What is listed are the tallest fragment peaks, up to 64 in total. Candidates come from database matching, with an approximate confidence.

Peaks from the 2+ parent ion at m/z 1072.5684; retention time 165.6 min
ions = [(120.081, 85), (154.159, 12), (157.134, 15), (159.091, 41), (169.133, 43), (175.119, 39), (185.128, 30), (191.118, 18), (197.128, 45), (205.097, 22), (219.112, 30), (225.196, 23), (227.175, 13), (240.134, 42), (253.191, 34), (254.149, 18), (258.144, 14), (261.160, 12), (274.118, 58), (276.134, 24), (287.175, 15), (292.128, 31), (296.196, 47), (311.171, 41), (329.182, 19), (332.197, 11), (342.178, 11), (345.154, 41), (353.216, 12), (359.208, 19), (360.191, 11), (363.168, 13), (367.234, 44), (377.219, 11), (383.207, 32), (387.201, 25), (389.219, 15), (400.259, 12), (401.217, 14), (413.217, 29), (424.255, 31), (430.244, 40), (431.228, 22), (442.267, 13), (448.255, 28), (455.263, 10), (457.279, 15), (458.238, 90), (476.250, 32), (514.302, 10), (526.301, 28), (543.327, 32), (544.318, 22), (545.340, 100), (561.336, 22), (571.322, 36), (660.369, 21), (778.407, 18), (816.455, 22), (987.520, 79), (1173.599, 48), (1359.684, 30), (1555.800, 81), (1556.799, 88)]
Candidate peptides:
1. LAFGSIPVWWGNGVDGSLIR 0.70
2. IAFGSIPVWWGNGVDGSLIR 0.25
Neutral mass: 2143.122 Da
Labelled peaks for the leading candidate: 120.081 is imm F; 157.134 is a2; 159.091 is imm W; 175.119 is y1; 185.128 is b2; 240.134 is internal GSI-H2O; 258.144 is internal GSI; 274.118 is internal FGS-H2O; 276.134 is internal AFG; 292.128 is internal FGS; 332.197 is b3; 363.168 is internal AFGS; 383.207 is internal PVW; 389.219 is b4; 448.255 is a5; 458.238 is b5-H2O; 476.250 is b5; 545.340 is y5; 571.322 is b6-H2O; 660.369 is y6; 778.407 is y14^2; 816.455 is y8; 987.520 is y10; 1173.599 is y11; 1359.684 is y12; 1555.800 is y14; 1556.799 is y14+i

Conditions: For digestion, trypsin was used. Instrument: Q Exactive (fragmentation by HCD).